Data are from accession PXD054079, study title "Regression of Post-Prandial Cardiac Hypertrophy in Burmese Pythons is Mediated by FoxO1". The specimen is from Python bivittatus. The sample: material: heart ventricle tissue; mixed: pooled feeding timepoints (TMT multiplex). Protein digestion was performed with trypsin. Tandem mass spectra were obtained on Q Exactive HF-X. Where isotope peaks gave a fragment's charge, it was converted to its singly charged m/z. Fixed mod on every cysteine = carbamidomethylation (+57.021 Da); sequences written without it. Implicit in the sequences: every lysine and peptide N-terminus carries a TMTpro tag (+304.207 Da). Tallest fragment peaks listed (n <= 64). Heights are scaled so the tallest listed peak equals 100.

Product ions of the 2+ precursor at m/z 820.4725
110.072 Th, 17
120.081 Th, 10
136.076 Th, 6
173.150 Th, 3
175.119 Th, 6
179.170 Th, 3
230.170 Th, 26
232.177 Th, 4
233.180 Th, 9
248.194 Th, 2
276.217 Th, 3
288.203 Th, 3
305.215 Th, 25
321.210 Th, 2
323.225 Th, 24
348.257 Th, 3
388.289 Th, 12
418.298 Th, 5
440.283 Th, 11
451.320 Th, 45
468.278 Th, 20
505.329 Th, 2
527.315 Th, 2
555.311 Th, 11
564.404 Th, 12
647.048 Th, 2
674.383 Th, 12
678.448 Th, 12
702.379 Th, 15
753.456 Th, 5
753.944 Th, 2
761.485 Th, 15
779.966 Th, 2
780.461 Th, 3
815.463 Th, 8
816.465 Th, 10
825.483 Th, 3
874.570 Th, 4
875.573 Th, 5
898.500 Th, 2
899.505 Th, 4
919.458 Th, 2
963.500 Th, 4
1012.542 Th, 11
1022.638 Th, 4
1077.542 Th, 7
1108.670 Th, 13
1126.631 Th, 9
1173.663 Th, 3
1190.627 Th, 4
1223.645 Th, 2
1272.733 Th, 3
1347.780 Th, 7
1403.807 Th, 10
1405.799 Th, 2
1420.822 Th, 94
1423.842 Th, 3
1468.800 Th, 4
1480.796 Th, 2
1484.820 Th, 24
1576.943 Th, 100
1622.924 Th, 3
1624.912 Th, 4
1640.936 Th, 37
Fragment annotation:
mz,ion
120.08,imm(F)
136.08,imm(Y)
305.22,whole tag
440.28,a1
451.32,y1
468.28,b1
527.32,a2
555.31,b2
564.40,y2
674.38,a3
678.45,y3
702.38,b3
761.49,y4-64
815.46,b4
825.48,y4
874.57,y5-64
898.50,b5-64
1012.54,b6-64
1108.67,y7-64
Peptide: YSFLM[Oxidation]NLK
Posterior probability: 0.99
Modifications: oxidation on M5 | Monoisotopic mass: 1638.9300 Da | Organism: Python bivittatus | Measured neutral mass: 1638.930 Da | Residues whose order the peaks leave open: none